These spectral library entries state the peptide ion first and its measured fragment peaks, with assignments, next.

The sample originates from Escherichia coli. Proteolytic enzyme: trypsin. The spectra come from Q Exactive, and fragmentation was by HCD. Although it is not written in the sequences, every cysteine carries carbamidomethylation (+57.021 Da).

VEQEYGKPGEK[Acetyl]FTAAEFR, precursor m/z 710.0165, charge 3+
101.07 37 (Imm-Q)
102.06 19 (Imm-E)
110.07 10
120.08 22 (Imm-F)
126.09 22 (Imm-K(ac)-17)
129.07 14
129.10 100
130.09 10
136.08 30 (Imm-Y)
143.12 10 (Imm-K(ac))
147.11 18
152.11 54
171.11 11
175.12 20 (y1)
186.12 55 (GK internal)
197.13 10
199.18 8
201.12 75 (a2)
212.10 8
214.16 10
218.15 17
227.18 7
229.12 44 (b2)
230.11 12 (EQ-28 internal)
240.10 29 (EQ-18 internal)
241.08 10
242.15 13
258.11 26 (EQ internal)
322.19 38 (y2)
349.19 16 (YGK internal)
357.18 22 (b3)
359.17 8
369.14 13
413.24 10
451.23 10 (y3)
454.23 14 (PGEK[Acetyl] internal)
486.22 8 (b4)
522.27 20 (y4)
593.30 26 (y5)
627.98 26
638.82 9 (y11-18^2)
639.33 7
647.83 65 (y11^2)
694.35 43 (y6)
700.39 18
711.87 10 (y12^2)
740.38 16 (y13^2)
793.45 9
821.92 23 (y14^2)
837.50 8
841.42 35 (y7)
877.43 9 (y15-18^2)
886.44 10 (y15^2)
908.53 13
941.46 8 (y16-18^2)
941.96 14 (y16-17^2)
948.49 14
1011.52 13 (y8)
1047.58 7
1079.58 9
1176.63 12
1197.59 12 (y10)
1202.64 14
1294.65 94 (y11)
Reliability: 0.90

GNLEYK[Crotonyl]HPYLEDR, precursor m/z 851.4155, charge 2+
103.27 3
110.07 12 (Imm-H)
127.05 3
136.08 5 (Imm-Y)
147.11 3
152.11 67
155.05 5 (b2-17)
169.13 6
172.07 30 (b2)
175.12 33 (y1)
215.14 3 (LE-28 internal)
228.14 3 (NL internal)
235.12 3 (HP internal)
240.13 6
243.13 8 (LE internal)
257.16 7 (a3)
268.13 3 (b3-17)
273.12 3 (y2-17)
285.16 18 (b3)
290.15 20 (y2)
306.19 3 (K[Crotonyl]H-28 internal)
310.21 5
334.19 7 (K[Crotonyl]H internal)
343.23 31
360.19 5 (YK[Crotonyl] internal)
367.20 34
369.18 4
386.20 3 (a4)
395.19 33
397.17 5
414.20 11 (b4)
419.19 7 (y3)
437.20 6
456.32 11
465.23 6 (y7^2)
471.23 4 (EYK[Crotonyl]-18 internal)
489.24 4 (EYK[Crotonyl] internal)
497.25 5 (YK[Crotonyl]H internal)
508.28 17
532.28 7 (y4)
547.26 3
560.24 4 (b5-17)
563.29 4 (y8^2)
577.26 5 (b5)
612.38 16
644.82 7 (y9^2)
695.34 7 (y5)
700.34 3 (y10-18^2)
709.34 4 (y10^2)
755.36 4
756.35 6 (b6-17)
765.89 5
773.38 4 (b6)
775.37 4 (y6-17)
792.39 100 (y6)
842.91 4 (precursor-17^2)
865.43 4
882.45 10 (a7)
893.43 4
910.44 15 (b7)
929.45 50 (y7)
1125.57 18 (y8)
1288.63 17 (y9)
1417.67 9 (y10)
Reliability: 0.90

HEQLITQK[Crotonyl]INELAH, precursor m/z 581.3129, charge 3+
101.07 7 (Imm-Q)
102.06 5 (Imm-E)
110.07 30 (Imm-H)
119.08 3
120.08 15
129.10 4
130.07 3
136.08 5
143.12 4
147.11 4
152.11 100
156.08 37 (y1)
157.10 3
157.13 3 (LA-28 internal)
169.13 6
175.12 9
185.13 3 (LA internal)
197.13 3 (IT-18 internal)
199.18 2
209.10 3 (y2-18)
215.12 3
215.14 3 (IT internal)
227.11 17 (y2)
228.14 3 (IN internal)
230.11 4 (TQ internal)
239.11 2 (a2)
244.09 8 (NE internal)
258.15 3
267.11 9 (b2)
282.22 4 (K[Crotonyl]I-28 internal)
308.16 3
310.21 3 (K[Crotonyl]I internal)
325.19 3 (QK[Crotonyl] internal)
340.20 6 (y3)
357.18 10 (INE internal)
361.69 4 (b6^2)
377.16 9 (b3-18)
395.16 11 (b3)
426.23 3
428.21 5
436.26 3
469.24 4 (y4)
480.26 4 (a4)
508.25 29 (b4)
523.79 5 (b8^2)
533.27 3
543.33 3
583.28 18 (y5)
593.35 4 (a5)
619.36 3
621.34 16 (b5)
672.37 4
696.37 14 (y6)
704.37 7 (b6-18)
722.38 3 (b6)
771.43 3
801.36 3
803.48 4
832.43 3 (b7-18)
850.44 7 (b7)
867.47 15
892.49 5 (y7)
905.40 3
1046.55 3
Reliability: 0.90

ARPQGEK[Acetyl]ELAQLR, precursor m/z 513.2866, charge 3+
102.06 11 (Imm-E)
110.07 16
115.09 4
120.08 9
126.09 30 (Imm-K(ac)-17)
129.10 42
130.09 10
136.08 18
143.12 7 (Imm-K(ac))
147.11 16
152.11 100
158.09 10 (y1-17)
169.13 8
173.09 6
175.12 25 (y1)
181.10 10
185.16 16
199.18 10
201.09 4
201.12 5
204.13 5
209.09 10
211.12 16 (b2-17)
226.12 5
228.15 10 (b2)
246.18 9
247.11 5
250.12 6
272.17 14
288.20 7 (y2)
300.16 5
303.18 7
304.16 5
323.14 14
356.68 6
365.22 6 (y6^2)
405.22 6 (b7^2)
414.21 4
416.26 11 (y3)
432.22 16
446.26 6
453.26 7 (b4)
455.73 6
487.30 35 (y4)
495.27 9
510.28 6 (b5)
518.79 7
528.29 6
600.39 28 (y5)
611.33 5 (a6)
618.31 7
639.32 12 (b6)
656.35 26
682.39 7
712.36 7
729.43 21 (y6)
750.43 5
791.41 5
799.39 12
809.43 6 (b7)
814.43 16
899.53 4 (y7)
910.46 7
938.47 11 (b8)
Reliability: 0.90

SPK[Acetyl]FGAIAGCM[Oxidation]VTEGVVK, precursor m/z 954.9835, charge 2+
101.07 5
110.07 8
115.09 9
126.09 94 (Imm-K(ac)-17)
129.10 16 (y1-18)
130.09 6 (y1-17)
136.08 7
143.12 39 (Imm-K(ac))
147.11 11 (y1)
152.11 45
157.10 15 (a2)
169.13 6
175.12 6
185.09 6 (b2)
240.17 9 (PK[Acetyl]-28 internal)
246.18 13 (y2)
268.17 29 (PK[Acetyl] internal)
290.19 7
337.19 27 (b3-18)
355.20 100 (b3)
375.20 7 (K[Acetyl]FG internal)
402.27 20 (y4)
415.24 13 (PK[Acetyl]F internal)
470.31 5
474.27 12 (a4)
502.27 25 (b4)
524.25 5
531.32 11 (y5)
543.29 10 (PK[Acetyl]FGA internal)
559.29 11 (b5)
585.31 3
602.33 7 (a6)
612.32 13 (b6-18)
630.33 29 (b6)
632.36 19 (y6)
656.37 3 (PK[Acetyl]FGAI internal)
664.28 6
692.28 7
715.41 5
725.40 5 (b7-18)
743.41 12 (b7)
814.45 7 (b8)
855.34 3
1031.51 18 (b10)
1054.57 9
1055.54 6
1095.52 29 (y10)
1096.51 11
1102.56 28 (y11-64)
1166.55 36 (y11)
1168.54 7
1215.65 11 (y12-64)
1216.63 7
1217.61 5
1228.65 5
1279.64 17 (y12)
1286.67 5 (y13-64)
1343.69 21 (y14-64)
1350.67 7 (y13)
1407.69 25 (y14)
1409.68 5
1490.78 13
1554.78 15 (y15)
1555.76 13
Reliability: 0.90

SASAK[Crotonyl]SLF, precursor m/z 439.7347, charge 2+
102.06 2
103.05 5
104.05 5
107.05 2
110.07 5
120.08 100 (Imm-F)
129.10 7
130.07 4
130.09 3
131.05 2
131.08 33 (a2)
136.08 7
140.11 5
140.14 17
143.12 14
147.11 3
149.06 2
152.11 97
155.12 2
159.08 20 (b2)
163.11 2
166.09 53 (y1)
169.13 9
170.06 2
171.11 2
173.13 10 (SL-28 internal)
175.12 5
184.07 2
197.13 3
201.12 5 (SL internal)
213.16 3
215.09 3
225.12 2
228.10 4 (b3-18)
238.16 3
246.11 4 (b3)
260.20 2
266.15 6 (K[Crotonyl]S-18 internal)
268.17 6 (AK[Crotonyl] internal)
279.17 3 (y2)
284.16 7 (K[Crotonyl]S internal)
291.65 3 (b6-18^2)
299.13 6 (b4-18)
300.16 2
317.15 2 (b4)
337.19 9 (SAK[Crotonyl]-18 internal)
355.20 16 (SAK[Crotonyl] internal)
368.16 3
379.24 3
406.21 2
410.20 3
424.22 8
442.23 4 (SAK[Crotonyl]S internal)
444.32 2
447.22 5
481.24 2
495.25 3 (b5-18)
513.27 2 (b5)
559.35 3
564.28 2
582.28 4 (b6-18)
706.41 3
707.42 3
854.49 3
Reliability: 0.90